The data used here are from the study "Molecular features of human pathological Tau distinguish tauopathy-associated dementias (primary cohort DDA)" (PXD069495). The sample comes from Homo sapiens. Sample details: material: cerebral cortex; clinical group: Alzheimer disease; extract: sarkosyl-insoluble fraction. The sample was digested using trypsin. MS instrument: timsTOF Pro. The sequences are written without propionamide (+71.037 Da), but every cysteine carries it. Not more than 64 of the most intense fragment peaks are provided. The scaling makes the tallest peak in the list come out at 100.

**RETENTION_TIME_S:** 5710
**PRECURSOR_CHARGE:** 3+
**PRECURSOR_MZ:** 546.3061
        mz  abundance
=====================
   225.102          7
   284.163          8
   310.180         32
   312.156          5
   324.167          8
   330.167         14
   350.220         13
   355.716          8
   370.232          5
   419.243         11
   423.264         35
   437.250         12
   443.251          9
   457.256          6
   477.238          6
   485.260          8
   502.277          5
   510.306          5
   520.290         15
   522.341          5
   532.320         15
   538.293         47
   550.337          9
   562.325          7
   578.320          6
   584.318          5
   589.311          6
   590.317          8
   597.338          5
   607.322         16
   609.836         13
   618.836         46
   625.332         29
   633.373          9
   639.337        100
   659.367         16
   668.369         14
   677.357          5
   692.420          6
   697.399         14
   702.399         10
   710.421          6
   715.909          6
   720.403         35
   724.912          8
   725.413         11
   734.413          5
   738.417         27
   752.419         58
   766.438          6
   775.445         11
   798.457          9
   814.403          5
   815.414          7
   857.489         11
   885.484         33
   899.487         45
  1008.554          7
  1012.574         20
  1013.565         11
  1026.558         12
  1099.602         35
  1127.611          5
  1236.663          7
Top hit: STLVHSLFLTDLYK
Reliability: confident
Not ruled out: nothing close
Modified residues: none | Protein's organism: Homo sapiens | Order taken from the database: Y13-K14
Assigned peaks:
- 284.163: b3-H2O+
- 310.180: y2+
- 312.156: LTD-H2O internal
- 324.167: VHS internal
- 330.167: LTD internal
- 350.220: LVH internal
- 423.264: y3+
- 437.250: LVHS internal
- 443.251: b8++
- 477.238: FLTD internal
- 510.306: a5+
- 520.290: b5-H2O+
- 538.293: b5+
- 597.338: a6+
- 607.322: b6-H2O+
- 609.836: y10-H2O++
- 618.836: y10++
- 625.332: b6+
- 639.337: y5+
- 659.367: y11-H2O++
- 668.369: y11++
- 710.421: a7+
- 715.909: y12-H2O++
- 720.403: b7-H2O+
- 724.912: y12++
- 725.413: y12++ M+1
- 734.413: y6-H2O+
- 738.417: b7+
- 752.419: y6+
- 766.438: y13-H2O++
- 775.445: y13++
- 857.489: a8+
- 885.484: b8+
- 899.487: y7+
- 1012.574: y8+
- 1099.602: b10+
- 1236.663: y10+